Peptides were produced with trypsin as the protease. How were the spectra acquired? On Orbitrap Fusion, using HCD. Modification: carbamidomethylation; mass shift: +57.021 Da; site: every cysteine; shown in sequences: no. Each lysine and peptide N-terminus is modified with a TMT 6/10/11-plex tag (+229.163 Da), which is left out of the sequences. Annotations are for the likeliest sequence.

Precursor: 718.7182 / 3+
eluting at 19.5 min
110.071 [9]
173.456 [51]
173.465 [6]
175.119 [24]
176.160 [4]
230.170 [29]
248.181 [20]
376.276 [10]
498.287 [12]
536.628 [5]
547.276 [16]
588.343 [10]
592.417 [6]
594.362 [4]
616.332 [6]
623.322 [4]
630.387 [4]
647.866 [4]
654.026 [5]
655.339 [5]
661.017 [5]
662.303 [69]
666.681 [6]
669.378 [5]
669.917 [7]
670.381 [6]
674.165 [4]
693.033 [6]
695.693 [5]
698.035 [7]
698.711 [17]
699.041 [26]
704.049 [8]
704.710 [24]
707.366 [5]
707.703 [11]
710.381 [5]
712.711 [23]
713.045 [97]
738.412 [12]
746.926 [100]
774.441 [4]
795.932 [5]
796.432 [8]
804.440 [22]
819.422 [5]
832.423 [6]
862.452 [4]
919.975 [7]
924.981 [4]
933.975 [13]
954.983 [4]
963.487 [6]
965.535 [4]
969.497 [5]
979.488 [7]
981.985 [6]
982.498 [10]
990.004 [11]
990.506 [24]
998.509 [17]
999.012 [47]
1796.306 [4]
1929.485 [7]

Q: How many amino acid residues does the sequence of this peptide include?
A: 14 amino acid residues.

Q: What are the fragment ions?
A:
y1+ 175.119
tag ion 230.170
y11+++ 536.628
b3+ 547.276
y5+ 588.343
b4+ 662.303
b8-H2O++ 710.381
parent-H2O+++ 712.711
parent-NH3+++ 713.045
y10-NH3++ 738.412
y10++ 746.926
y11-NH3++ 795.932
y11-NH3++ isotope 796.432
y11++ 804.440
b10++ 819.422
y7+ 832.423
b12++ 933.975
y8+ 979.488

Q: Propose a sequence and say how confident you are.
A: AMDDKRFDEATQLR
Assignment confidence: secure, 99%
Close rivals: none